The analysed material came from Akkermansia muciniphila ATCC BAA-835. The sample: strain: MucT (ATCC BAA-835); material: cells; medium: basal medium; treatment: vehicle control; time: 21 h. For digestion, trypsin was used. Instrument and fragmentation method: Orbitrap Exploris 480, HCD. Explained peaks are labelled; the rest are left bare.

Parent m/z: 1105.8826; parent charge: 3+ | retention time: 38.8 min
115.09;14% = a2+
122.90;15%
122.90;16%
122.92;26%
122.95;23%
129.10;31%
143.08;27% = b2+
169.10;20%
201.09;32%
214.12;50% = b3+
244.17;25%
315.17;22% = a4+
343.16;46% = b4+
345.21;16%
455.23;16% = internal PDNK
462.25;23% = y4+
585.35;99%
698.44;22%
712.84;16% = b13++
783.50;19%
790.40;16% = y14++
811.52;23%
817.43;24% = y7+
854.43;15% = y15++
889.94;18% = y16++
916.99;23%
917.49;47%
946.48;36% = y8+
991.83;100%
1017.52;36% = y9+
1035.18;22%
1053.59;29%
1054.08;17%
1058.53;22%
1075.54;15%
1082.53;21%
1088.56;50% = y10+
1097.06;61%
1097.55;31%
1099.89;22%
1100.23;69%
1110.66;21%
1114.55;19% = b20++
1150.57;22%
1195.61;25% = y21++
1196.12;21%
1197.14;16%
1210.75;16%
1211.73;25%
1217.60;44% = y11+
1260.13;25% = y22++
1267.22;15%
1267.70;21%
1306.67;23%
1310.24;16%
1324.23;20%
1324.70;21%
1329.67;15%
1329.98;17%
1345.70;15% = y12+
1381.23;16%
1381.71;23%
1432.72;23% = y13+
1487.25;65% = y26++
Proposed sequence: AAAEPDNKELQEQLAQFSKEAAEQQVALCR
P(correct): 99%
Mods: none
Chemical formula: C140H227N41O50S
Matched intensity: 35%
Bond coverage: 17 of 29
Protein match: Tetratricopeptide repeat protein (Amuc_1443, B2UKZ2)
Residues: 303-332
Taxon: Akkermansia muciniphila
Observed mass: 3314.626 Da